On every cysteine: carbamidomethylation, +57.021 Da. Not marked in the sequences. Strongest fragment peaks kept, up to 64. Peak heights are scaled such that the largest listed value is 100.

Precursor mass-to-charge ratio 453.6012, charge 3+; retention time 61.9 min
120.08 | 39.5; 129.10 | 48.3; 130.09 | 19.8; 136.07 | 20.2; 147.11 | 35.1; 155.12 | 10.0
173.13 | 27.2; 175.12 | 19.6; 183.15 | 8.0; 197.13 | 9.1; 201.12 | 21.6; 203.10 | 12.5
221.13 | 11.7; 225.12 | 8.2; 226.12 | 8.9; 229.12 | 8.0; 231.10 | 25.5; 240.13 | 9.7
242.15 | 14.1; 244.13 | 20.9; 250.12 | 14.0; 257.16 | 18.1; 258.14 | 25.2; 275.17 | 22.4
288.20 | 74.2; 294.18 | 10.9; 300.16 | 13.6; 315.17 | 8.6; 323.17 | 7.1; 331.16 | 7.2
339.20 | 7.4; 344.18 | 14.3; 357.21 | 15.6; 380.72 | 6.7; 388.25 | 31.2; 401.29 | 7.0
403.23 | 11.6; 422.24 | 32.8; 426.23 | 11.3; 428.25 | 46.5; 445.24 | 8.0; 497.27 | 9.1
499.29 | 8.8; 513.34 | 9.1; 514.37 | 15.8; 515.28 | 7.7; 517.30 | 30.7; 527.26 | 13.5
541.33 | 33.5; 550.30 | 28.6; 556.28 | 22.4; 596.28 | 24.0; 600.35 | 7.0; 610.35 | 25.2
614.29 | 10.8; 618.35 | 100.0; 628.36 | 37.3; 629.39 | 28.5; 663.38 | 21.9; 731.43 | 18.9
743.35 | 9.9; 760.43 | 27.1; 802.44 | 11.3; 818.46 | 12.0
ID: KDIALSLTELQK
Chance of being right: 99%
Other possibilities: none
Theoretical neutral mass: 1357.7817 Da
Mass error: +0.1 ppm
Cleavages seen: 10 of 11
Protein: ATP synthase subunit gamma, mitochondrial (KIW84_040333, A0A9D4X9X4)
Organism: Pisum sativum
Assigned peaks: 618.35 = y5, 129.10 = y1-H2O, 428.25 = b4, 628.36 = b6, 147.11 = y1, 541.33 = b5, 388.25 = y3, 517.30 = y4, 258.14 = y2-NH3, 610.35 = b6-H2O, 275.17 = y2, 244.13 = b2, 130.09 = y1-NH3, 731.43 = y6, 257.16 = y2-H2O, 357.21 = b3, 344.18 = internal LTE, 300.16 = internal DIA, 818.46 = y7, 513.34 = a5, 226.12 = b2-H2O, 499.29 = y4-H2O, 339.20 = b3-H2O

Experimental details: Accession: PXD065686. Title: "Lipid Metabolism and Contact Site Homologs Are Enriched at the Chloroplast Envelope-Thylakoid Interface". The sample under study is from Lathyrus oleraceus. Sample details: material: chloroplast membrane fraction; extract: sucrose gradient membrane fraction, in-gel tryptic digest. Protease used: trypsin. The instrument in this experiment was Orbitrap Eclipse.